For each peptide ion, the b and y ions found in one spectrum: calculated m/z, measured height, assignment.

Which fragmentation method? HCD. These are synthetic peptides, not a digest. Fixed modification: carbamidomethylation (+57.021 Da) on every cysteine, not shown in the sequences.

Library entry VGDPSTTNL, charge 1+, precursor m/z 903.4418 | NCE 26
- 246.145  3 = y2
- 272.124  6 = b3
- 347.193  4 = y3
- 369.177  8 = b4
- 448.240  5 = y4
- 456.209  17 = b5
- 557.257  40 = b6
- 632.325  100 = y6
- 658.304  56 = b7
- 747.352  13 = y7
- 772.347  30 = b8
- 804.373  3 = y8

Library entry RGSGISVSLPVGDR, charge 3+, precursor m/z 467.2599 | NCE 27
- 175.119  5 = y1
- 223.622  1 = y4 2+
- 236.137  1 = b5 2+
- 272.148  42 = y5 2+
- 279.653  3 = b6 2+
- 290.146  1 = y2
- 301.162  1 = b3
- 328.690  2 = y6 2+
- 329.188  2 = b7 2+
- 347.167  8 = y3
- 358.183  2 = b4
- 372.206  1 = y7 2+
- 372.704  7 = b8 2+
- 421.740  1 = y8 2+
- 429.246  1 = b9 2+
- 446.236  8 = y4
- 465.256  1 = y9 2+
- 471.267  12 = b5
- 477.772  1 = b10 2+
- 543.289  100 = y5
- 558.299  17 = b6
- 622.336  1 = y13 2+
- 656.373  5 = y6
- 657.368  10 = b7
- 743.405  12 = y7
- 744.400  21 = b8
- 842.473  1 = y8
- 857.484  8 = b9
- 929.505  1 = y9

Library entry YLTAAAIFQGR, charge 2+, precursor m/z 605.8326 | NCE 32
- 175.119  5 = y1
- 232.140  5 = y2
- 277.155  30 = b2
- 310.679  1 = y5 2+
- 360.199  18 = y3
- 378.202  11 = b3
- 381.716  1 = y7 2+
- 449.239  2 = b4
- 507.267  35 = y4
- 520.277  3 = b5
- 591.314  3 = b6
- 620.352  31 = y5
- 691.389  54 = y6
- 762.426  60 = y7
- 833.463  42 = y8
- 934.510  100 = y9
- 1047.595  5 = y10

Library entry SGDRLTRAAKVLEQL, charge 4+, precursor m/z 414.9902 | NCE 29
- 132.102  60 = y1
- 145.061  4 = b2
- 393.714  24 = b7 2+
- 414.591  100 = y11 3+
- 423.586  8 = b12 3+
- 464.752  15 = b9 2+
- 466.600  16 = b13 3+
- 509.286  31 = b14 3+
- 528.799  25 = b10 2+
- 564.840  14 = y10 2+
- 578.333  11 = b11 2+
- 621.382  6 = y11 2+
- 634.875  20 = b12 2+
- 699.397  9 = b13 2+

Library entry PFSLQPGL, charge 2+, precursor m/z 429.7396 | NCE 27
- 132.102  39 = y1
- 245.128  16 = b2
- 286.176  100 = y3
- 332.160  18 = b3
- 445.245  15 = b4
- 573.303  36 = b5

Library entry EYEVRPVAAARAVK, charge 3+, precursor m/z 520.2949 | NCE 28
- 147.113  37 = y1
- 246.181  3 = y2
- 293.113  10 = b2
- 308.200  6 = y6 2+
- 343.719  8 = y7 2+
- 441.780  6 = y9 2+
- 544.357  9 = y5
- 569.364  49 = y11 2+
- 615.394  14 = y6
- 633.886  100 = y12 2+
- 706.886  17 = b13 2+
- 715.417  21 = y13 2+

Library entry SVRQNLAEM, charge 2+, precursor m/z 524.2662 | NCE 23
- 150.058  40 = y1
- 187.108  3 = b2
- 279.101  26 = y2
- 343.209  3 = b3
- 349.701  13 = b6 2+
- 350.138  9 = y3
- 385.219  19 = b7 2+
- 449.741  40 = b8 2+
- 463.222  2 = y4
- 471.267  2 = b4
- 585.310  9 = b5
- 698.394  37 = b6
- 705.324  1 = y6
- 769.432  100 = b7
- 861.425  6 = y7
- 898.474  61 = b8

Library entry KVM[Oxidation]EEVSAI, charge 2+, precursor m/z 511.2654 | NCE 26
- 132.102  75 = y1
- 203.139  40 = y2
- 228.171  1 = b2
- 290.171  10 = y3
- 317.149  2 = b5 2+
- 366.683  2 = b6 2+
- 375.206  3 = b3
- 389.239  1 = y4
- 410.199  8 = b7 2+
- 445.718  3 = b8 2+
- 504.249  3 = b4
- 633.291  16 = b5
- 732.360  39 = b6
- 819.392  55 = b7
- 890.429  100 = b8

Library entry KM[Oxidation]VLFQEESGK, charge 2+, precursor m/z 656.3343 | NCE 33
- 147.113  25 = y1
- 204.134  44 = y2
- 276.138  46 = b2
- 291.166  79 = y3
- 375.206  17 = b3
- 382.212  2 = b6 2+
- 420.209  40 = y4
- 446.733  1 = b7 2+
- 469.235  1 = y8 2+
- 488.290  20 = b4
- 549.251  43 = y5
- 592.287  2 = y10 2+
- 635.359  13 = b5
- 677.310  35 = y6
- 763.417  8 = b6
- 824.378  100 = y7
- 892.460  7 = b7
- 937.463  85 = y8
- 1021.502  7 = b8
- 1036.531  92 = y9
- 1108.534  3 = b9
- 1165.556  3 = b10
- 1183.566  29 = y10

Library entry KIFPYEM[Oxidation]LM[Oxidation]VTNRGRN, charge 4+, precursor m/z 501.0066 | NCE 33
- 133.061  91 = y1
- 242.186  17 = b2
- 251.646  2 = y4 2+
- 289.162  2 = y2
- 308.667  4 = y5 2+
- 325.189  4 = b5 2+
- 346.183  4 = y3
- 359.526  8 = y9 3+
- 389.255  70 = b3
- 389.710  4 = b6 2+
- 408.538  5 = y10 3+
- 408.725  61 = y7 2+
- 482.243  94 = y8 2+
- 486.307  68 = b4
- 538.257  79 = y13 3+
- 538.785  100 = y9 2+
- 587.280  5 = y14 3+
- 612.303  56 = y10 2+
- 649.371  35 = b5
- 676.824  36 = y11 2+
- 758.356  13 = y12 2+
- 778.413  25 = b6
- 925.449  6 = b7

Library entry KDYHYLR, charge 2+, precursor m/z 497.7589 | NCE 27
- 175.119  30 = y1
- 244.129  17 = b2
- 288.203  7 = y2
- 294.666  7 = y4 2+
- 376.198  29 = y5 2+
- 407.193  7 = b3
- 433.711  33 = y6 2+
- 451.266  36 = y3
- 544.251  7 = b4
- 588.325  37 = y4
- 751.389  80 = y5
- 866.416  100 = y6

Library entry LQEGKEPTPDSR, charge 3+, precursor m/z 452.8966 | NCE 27
- 175.119  3 = y1
- 237.619  35 = y4 2+
- 242.150  51 = b2
- 262.151  67 = y2
- 288.143  1 = y5 2+
- 336.669  9 = y6 2+
- 343.179  1 = b6 2+
- 371.193  7 = b3
- 377.178  12 = y3
- 391.706  5 = b7 2+
- 401.190  1 = y7 2+
- 442.230  6 = b8 2+
- 465.238  6 = y8 2+
- 474.231  100 = y4
- 493.749  21 = y9 2+
- 556.309  2 = b5
- 558.270  78 = y10 2+
- 575.278  9 = y5
- 591.786  2 = b11 2+
- 622.299  28 = y11 2+
- 672.331  90 = y6
- 685.352  9 = b6
- 782.404  1 = b7
- 801.374  20 = y7
- 883.452  4 = b8
- 986.490  2 = y9